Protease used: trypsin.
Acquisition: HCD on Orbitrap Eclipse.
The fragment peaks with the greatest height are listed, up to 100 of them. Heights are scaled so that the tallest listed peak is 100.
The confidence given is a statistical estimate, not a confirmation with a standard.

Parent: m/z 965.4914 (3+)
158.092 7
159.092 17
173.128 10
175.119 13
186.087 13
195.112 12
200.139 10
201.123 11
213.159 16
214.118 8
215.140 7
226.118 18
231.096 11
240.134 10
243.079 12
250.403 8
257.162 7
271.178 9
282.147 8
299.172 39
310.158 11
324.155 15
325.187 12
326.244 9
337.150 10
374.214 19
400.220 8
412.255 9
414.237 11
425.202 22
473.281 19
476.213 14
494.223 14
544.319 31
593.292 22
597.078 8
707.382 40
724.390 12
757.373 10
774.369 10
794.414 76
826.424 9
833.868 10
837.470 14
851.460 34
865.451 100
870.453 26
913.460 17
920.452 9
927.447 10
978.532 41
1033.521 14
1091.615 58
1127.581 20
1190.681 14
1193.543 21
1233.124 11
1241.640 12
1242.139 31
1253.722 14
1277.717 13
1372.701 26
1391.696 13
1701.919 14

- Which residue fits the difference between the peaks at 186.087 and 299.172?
  The two peaks differ by 113.085; this matches leucine or isoleucine (L/I), residue mass 113.084.

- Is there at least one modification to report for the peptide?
  Yes, it is modified: carbamidomethylation on C10.

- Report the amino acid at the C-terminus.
  Arginine (R).

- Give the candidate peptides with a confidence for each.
  NAILTDEIYC[Carbamidomethyl]PPETSVLLASYAVQAR (0.99)

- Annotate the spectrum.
  865.451 [y8], 794.414 [y7], 1091.615 [y10], 978.532 [y9], 707.382 [y6], 299.172 [b3], 851.460 [y16^2], 544.319 [y5], 870.453 [b8], 425.202 [internal-PPET], 1193.543 [b10], 374.214 [y3], 473.281 [y4], 213.159 [internal-VL], 324.155 [internal-PPE], 1701.919 [y16], 1033.521 [b9], 1190.681 [y11], 1277.717 [y12], 186.087 [b2], 175.119 [y1], 195.112 [internal-PP], 231.096 [internal-ET], 757.373 [b7], 271.178 [a3], 326.244 [internal-VLL], 412.255 [b4], 282.147 [b3-NH3], 158.092 [a2], 215.140 [internal-LT]

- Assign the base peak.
  The peak at m/z 865.451 is the ion y8, which here means the last 8 residues (ASYAVQAR), charge 1+.

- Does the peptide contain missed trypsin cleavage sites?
  The peptide contains none.

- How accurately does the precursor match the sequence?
  The m/z should be 965.4917 in theory, so the error is -0.3 ppm.

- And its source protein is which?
  Moesin/ezrin/radixin homolog 1 (Moe, P46150), residues 109 to 134 (other genes whose proteins hold it: 1).